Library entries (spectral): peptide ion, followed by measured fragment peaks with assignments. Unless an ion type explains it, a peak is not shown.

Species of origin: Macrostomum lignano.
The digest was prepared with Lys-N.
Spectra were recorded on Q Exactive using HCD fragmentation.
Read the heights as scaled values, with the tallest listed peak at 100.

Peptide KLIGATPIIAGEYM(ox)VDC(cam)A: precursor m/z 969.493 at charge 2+
BEGIN PEAKS
133.043 | 28 immonium C(cam)
136.076 | 65 immonium Y
211.145 | 17 internal PI
219.117 | 17 internal M(ox)V-CO
232.076 | 22 y(2)-H2O
247.111 | 23 internal M(ox)V
248.071 | 14 internal DC(cam)-CO
250.086 | 100 y(2)
276.065 | 66 internal DC(cam)
311.106 | 33 internal YM(ox)
324.229 | 15 internal PII
343.198 | 18 internal IGAT
350.135 | 13 internal GEY
355.271 | 20 b(3)
362.139 | 27 internal M(ox)VD
365.113 | 33 y(3)
375.134 | 20 internal VDC(cam)
464.182 | 12 y(4)
483.330 | 29 b(5)
497.171 | 19 internal GEYM(ox)
525.202 | 17 internal YM(ox)VD
566.368 | 23 b(6)-H2O
581.331 | 14 internal PIIAGE
582.854 | 14 b(12) 2+
584.378 | 60 b(6)
611.217 | 14 y(5)
794.516 | 33 b(8)
907.600 | 43 b(9)
978.636 | 29 b(10)
1164.702 | 39 b(12)
1327.764 | 14 b(13)
END PEAKS
Assignment confidence: firm

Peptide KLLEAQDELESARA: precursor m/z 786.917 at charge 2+
BEGIN PEAKS
101.108 | 21 a(1)
199.181 | 13 internal LL-CO
201.087 | 47 internal EA
215.140 | 12 internal LE-CO
224.176 | 23 b(2)-H2O
225.160 | 12 b(2)-NH3
227.176 | 14 internal LL
242.187 | 26 b(2)
243.134 | 30 internal LE
314.171 | 15 internal LEA
327.276 | 11 a(3)
337.260 | 24 b(3)-H2O
355.271 | 27 b(3)
404.226 | 42 y(4)
466.303 | 13 b(4)-H2O
484.313 | 17 b(4)
533.269 | 20 y(5)
555.352 | 15 b(5)
646.353 | 26 y(6)
775.396 | 48 y(7)
777.909 | 16 precursor-H2O 2+
778.407 | 22 precursor-NH3 2+
890.423 | 45 y(8)
1018.482 | 51 y(9)
1089.519 | 100 y(10)
1200.550 | 11 y(11)-H2O
1218.562 | 83 y(11)
1331.646 | 99 y(12)
1444.731 | 39 y(13)
END PEAKS
Assignment confidence: firm

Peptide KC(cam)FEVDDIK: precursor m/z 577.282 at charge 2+
BEGIN PEAKS
101.108 | 6 a(1)
120.081 | 6 immonium F
129.103 | 100 y(1)-H2O
130.087 | 22 y(1)-NH3
133.043 | 7 immonium C(cam)
147.113 | 40 y(1)
242.187 | 5 y(2)-H2O
260.197 | 38 y(2)
271.123 | 4 b(2)-H2O
272.107 | 7 b(2)-NH3
277.119 | 6 internal FE
280.112 | 7 internal C(cam)F-CO
289.133 | 8 b(2)
308.107 | 8 internal C(cam)F
330.130 | 5 internal VDD
375.224 | 7 y(3)
437.149 | 15 internal C(cam)FE
459.173 | 3 internal EVDD
490.251 | 6 y(4)
536.218 | 4 internal C(cam)FEV
565.244 | 3 b(4)
589.320 | 7 y(5)
664.313 | 4 b(5)
718.363 | 5 y(6)
779.339 | 3 b(6)
865.432 | 12 y(7)
894.368 | 15 b(7)
1025.463 | 13 y(8)
END PEAKS
Assignment confidence: firm

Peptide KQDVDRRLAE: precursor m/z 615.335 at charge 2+
BEGIN PEAKS
101.072 | 10 immonium Q
101.108 | 8 a(1)
102.056 | 8 immonium E
148.061 | 12 y(1)
219.098 | 9 y(2)
239.151 | 10 b(2)-H2O
240.134 | 15 b(2)-NH3
257.161 | 7 b(2)
322.696 | 28 y(5) 2+
372.188 | 20 b(3)
429.744 | 65 y(7) 2+
449.747 | 14 b(7) 2+
487.257 | 19 y(8) 2+
488.284 | 12 y(4)
541.808 | 26 b(9) 2+
586.283 | 59 b(5)
606.329 | 57 precursor-H2O 2+
606.823 | 100 precursor-NH3 2+
627.358 | 18 y(5)-NH3
644.385 | 72 y(5)
742.387 | 9 b(6)
841.456 | 6 y(7)-NH3
858.480 | 6 y(7)
956.483 | 14 y(8)-NH3
1084.540 | 10 y(9)-NH3
END PEAKS
Assignment confidence: firm